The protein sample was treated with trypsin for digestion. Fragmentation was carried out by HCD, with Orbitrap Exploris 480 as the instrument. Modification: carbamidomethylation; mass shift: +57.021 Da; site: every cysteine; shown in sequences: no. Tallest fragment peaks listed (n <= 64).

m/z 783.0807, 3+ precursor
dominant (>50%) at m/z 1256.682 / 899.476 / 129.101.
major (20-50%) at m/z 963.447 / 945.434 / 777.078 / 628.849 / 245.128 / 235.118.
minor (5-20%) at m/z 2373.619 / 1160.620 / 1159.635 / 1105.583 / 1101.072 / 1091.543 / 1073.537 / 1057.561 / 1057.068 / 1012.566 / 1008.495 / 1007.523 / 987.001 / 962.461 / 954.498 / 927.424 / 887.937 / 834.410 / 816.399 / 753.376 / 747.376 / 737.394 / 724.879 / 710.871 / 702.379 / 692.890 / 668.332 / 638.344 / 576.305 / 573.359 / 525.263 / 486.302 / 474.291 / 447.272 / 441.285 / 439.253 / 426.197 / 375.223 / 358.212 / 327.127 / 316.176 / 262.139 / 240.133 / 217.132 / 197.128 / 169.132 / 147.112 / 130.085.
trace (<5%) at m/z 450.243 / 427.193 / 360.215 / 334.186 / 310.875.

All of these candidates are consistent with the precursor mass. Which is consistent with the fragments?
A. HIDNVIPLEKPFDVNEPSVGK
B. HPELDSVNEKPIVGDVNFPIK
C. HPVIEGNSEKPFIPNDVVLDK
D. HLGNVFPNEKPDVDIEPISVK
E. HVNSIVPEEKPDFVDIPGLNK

C, peptide HPVIEGNSEKPFIPNDVVLDK.

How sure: confident, 99%
Annotation:
| m/z | ion |
|---|---|
| 129.101 | y1-H2O |
| 130.085 | y1-NH3 |
| 147.112 | y1 |
| 169.132 | internal-PV-CO |
| 197.128 | internal-PV |
| 217.132 | internal-PF-CO |
| 235.118 | b2 |
| 245.128 | internal-PF |
| 262.139 | y2 |
| 316.176 | b3-H2O |
| 327.127 | internal-PND |
| 334.186 | b3 |
| 358.212 | internal-PFI |
| 375.223 | y3 |
| 426.197 | internal-PNDV |
| 439.253 | internal-PVIE |
| 447.272 | b4 |
| 450.243 | y8++ |
| 474.291 | y4 |
| 486.302 | internal-KPFI |
| 525.263 | internal-PNDVV |
| 573.359 | y5 |
| 576.305 | b5 |
| 628.849 | y11++ |
| 638.344 | internal-PNDVVL |
| 668.332 | b12++ |
| 692.890 | y12++ |
| 724.879 | b13++ |
| 737.394 | y20+++ |
| 747.376 | b7 |
| 777.078 | precursor-H2O+++ |
| 816.399 | b8-H2O |
| 834.410 | b8 |
| 887.937 | b16++ |
| 899.476 | y8 |
| 945.434 | b9-H2O |
| 963.447 | b9 |
| 987.001 | b18++ |
| 1007.523 | y18++ |
| 1012.566 | y9 |
| 1057.068 | y19++ |
| 1057.561 | y19++ 13C |
| 1073.537 | b10-H2O |
| 1091.543 | b10 |
| 1101.072 | b20++ |
| 1105.583 | y20++ |
| 1159.635 | y10 |
| 1256.682 | y11 |